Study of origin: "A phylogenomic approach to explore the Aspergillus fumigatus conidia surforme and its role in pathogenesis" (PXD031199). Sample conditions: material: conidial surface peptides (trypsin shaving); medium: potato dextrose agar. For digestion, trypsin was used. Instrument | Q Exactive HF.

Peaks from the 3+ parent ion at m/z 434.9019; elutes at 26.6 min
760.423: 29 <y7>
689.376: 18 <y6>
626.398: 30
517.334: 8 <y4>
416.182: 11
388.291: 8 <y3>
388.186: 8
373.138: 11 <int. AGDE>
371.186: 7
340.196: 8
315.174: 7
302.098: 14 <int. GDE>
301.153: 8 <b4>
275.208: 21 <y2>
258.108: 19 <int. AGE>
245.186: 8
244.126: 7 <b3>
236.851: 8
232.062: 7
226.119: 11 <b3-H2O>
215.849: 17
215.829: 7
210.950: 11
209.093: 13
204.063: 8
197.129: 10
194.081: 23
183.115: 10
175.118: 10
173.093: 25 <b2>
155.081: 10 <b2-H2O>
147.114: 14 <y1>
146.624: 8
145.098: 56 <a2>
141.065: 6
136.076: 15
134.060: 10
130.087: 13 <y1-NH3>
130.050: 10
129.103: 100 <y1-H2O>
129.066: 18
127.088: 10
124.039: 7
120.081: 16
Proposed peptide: TAAGEIAGDEIKK
ID confidence: confident
Mods: none | Mass error: +0.9 ppm | Share of listed intensity explained: 55% | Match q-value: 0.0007 | Residues the ladder does not order: T1-A2, E5-I6, G8-D9